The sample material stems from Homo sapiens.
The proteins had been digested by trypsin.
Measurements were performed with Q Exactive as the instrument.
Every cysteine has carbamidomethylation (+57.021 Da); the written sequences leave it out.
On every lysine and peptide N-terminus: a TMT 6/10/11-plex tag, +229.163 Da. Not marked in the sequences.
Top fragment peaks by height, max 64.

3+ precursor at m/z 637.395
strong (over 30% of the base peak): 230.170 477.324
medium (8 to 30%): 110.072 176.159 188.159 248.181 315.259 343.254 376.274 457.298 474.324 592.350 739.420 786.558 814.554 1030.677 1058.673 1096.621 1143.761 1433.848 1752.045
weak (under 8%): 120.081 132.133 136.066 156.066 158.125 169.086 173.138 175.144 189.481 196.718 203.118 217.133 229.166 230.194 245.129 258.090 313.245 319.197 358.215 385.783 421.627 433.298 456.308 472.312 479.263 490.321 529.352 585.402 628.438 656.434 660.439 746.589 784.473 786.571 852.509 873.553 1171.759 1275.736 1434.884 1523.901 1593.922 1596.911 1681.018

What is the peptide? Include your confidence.
LNKPFLFDTK, firm

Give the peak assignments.
120.081 immonium F
217.133 PF-CO internal
230.170 tag ion
245.129 PF internal
315.259 a1
343.254 b1
358.215 PFL internal
376.274 y1
456.308 b4 2+
457.298 b2
477.324 y2
592.350 y3
739.420 y4
784.473 y9 2+
786.558 a3
814.554 b3
852.509 y5
1030.677 a5
1058.673 b5
1096.621 y7
1143.761 a6
1171.759 b6
1433.848 b8